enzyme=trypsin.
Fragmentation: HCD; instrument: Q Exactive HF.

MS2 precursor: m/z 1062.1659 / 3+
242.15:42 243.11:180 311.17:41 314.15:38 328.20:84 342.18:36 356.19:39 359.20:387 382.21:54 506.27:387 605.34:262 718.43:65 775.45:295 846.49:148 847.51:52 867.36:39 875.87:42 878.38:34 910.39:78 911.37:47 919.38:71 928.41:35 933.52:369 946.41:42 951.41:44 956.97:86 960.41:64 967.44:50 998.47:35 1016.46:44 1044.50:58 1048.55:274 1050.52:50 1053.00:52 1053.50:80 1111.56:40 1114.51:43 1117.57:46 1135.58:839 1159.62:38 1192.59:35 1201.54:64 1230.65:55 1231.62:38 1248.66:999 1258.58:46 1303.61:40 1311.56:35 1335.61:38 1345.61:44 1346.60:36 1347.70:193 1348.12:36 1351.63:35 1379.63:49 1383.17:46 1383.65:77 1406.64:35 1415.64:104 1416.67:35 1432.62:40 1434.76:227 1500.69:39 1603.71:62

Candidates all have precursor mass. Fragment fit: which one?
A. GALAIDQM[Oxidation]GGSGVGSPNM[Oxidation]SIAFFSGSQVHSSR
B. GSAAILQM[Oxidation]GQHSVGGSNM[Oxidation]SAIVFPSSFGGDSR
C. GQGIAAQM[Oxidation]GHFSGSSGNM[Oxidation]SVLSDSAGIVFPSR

C; GQGIAAQM[Oxidation]GHFSGSSGNM[Oxidation]SVLSDSAGIVFPSR. Totals of matched b and y ions: 2 for A, 0 for B and 22 for C.

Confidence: high
Ions assigned:
242.15,internal-GIA
243.11,b_3
328.20,a_4
342.18,y_3-NH3
356.19,b_4
359.20,y_3
506.27,y_4
605.34,y_5
718.43,y_6
775.45,y_7
846.49,y_8
867.36,b_18-NH3++
875.87,b_18++
910.39,b_19-H2O++
919.38,b_19++
933.52,y_9
960.41,b_20-NH3++
967.44,b_10
1016.46,b_21-H2O++
1048.55,y_10
1050.52,b_11-CH4SO
1114.51,b_11
1117.57,y_11-H2O
1135.58,y_11
1201.54,b_12
1230.65,y_12-H2O
1248.66,y_12
1335.61,y_26-NH3++
1345.61,b_14
1379.63,y_27++
1406.64,y_28-NH3++
1432.62,b_15
1434.76,y_14
1603.71,b_17